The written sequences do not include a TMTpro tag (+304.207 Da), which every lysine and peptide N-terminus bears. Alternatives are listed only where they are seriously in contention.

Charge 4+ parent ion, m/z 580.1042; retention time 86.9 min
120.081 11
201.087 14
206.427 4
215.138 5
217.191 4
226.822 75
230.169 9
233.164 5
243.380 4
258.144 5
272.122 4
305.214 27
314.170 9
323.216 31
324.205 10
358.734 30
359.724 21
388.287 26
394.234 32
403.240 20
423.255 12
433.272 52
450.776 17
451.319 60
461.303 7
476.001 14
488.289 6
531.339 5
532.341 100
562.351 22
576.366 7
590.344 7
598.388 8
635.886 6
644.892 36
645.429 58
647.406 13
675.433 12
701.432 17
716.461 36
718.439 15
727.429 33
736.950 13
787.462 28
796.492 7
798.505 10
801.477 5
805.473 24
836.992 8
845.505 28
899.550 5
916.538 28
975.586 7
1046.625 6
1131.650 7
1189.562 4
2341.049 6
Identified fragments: 120.08 (F immonium) | 201.09 (AE internal) | 272.12 (AEA internal) | 305.21 (tag ion) | 314.17 (LAE internal) | 433.27 (b1) | 451.32 (y1) | 532.34 (b2) | 562.35 (y2-18) | 635.89 (y5-18(2+)) | 644.89 (y5(2+)) | 645.43 (b3) | 675.43 (LEK internal) | 701.43 (y6(2+)) | 716.46 (b4) | 727.43 (y3) | 736.95 (y7(2+)) | 801.48 (y8(2+)) | 836.99 (y9(2+)) | 845.51 (b5) | 916.54 (b6)
Leading candidate: QVLAEALEKFEK
Posterior probability: 0.99
Modifications: only the fixed ones; Precursor error: +0.1 ppm; Bonds covered: 9 of 11; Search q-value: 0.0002; From protein: Maltose/maltodextrin transport permease homologue (malF, Q6MNM0); Organism: Bdellovibrio bacteriovorus; Residues the ladder does not order: E8-K9, F10-E11

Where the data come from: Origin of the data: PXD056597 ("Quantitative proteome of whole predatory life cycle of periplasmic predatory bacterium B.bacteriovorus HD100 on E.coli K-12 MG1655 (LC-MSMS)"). Sample source (organism): Bdellovibrio bacteriovorus HD100. Sample conditions: strain: HD100 and K-12 MG1655; material: cell pellet; genotype: wild type; medium: Ca/HEPES buffer. Digestion protease: trypsin. These spectra were measured on Orbitrap Fusion Lumos.